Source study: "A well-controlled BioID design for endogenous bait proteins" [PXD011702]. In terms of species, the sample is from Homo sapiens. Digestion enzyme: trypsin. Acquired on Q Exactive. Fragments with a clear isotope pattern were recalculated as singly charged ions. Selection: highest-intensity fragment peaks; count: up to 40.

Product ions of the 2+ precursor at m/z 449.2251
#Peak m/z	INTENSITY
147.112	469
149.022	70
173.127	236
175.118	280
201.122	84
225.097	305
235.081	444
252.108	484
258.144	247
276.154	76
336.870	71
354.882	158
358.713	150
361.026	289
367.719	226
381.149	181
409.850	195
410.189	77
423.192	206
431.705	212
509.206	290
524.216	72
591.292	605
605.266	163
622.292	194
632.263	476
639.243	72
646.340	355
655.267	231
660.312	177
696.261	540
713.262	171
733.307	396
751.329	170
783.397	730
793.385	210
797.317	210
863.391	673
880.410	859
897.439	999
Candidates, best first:
#1 NHEQLEK, 0.99
Molecular formula: C37H60N12O14; Calculated monoisotopic mass: 896.4352 Da; Explained intensity: 40%; Bonds covered: 6 of 6; From protein: Pericentriolar material 1 protein (PCM1, Q15154); Location: 1351-1357; Protein's organism: Homo sapiens; Neutral mass: 896.436 Da; Order taken from the database: none
Ions assigned: 147.112 y(1) +K; 276.154 y(2) +E; 646.340 y(5) +EQL; 783.397 y(6) +H; 252.108 b(2) +NH; 381.149 b(3) +E; 509.206 b(4) +Q; 622.292 b(5) +L; 751.329 b(6) +E; 258.144 y(2)-H2O; 235.081 b(2)-NH3; 605.266 b(5)-NH3; 897.439 prec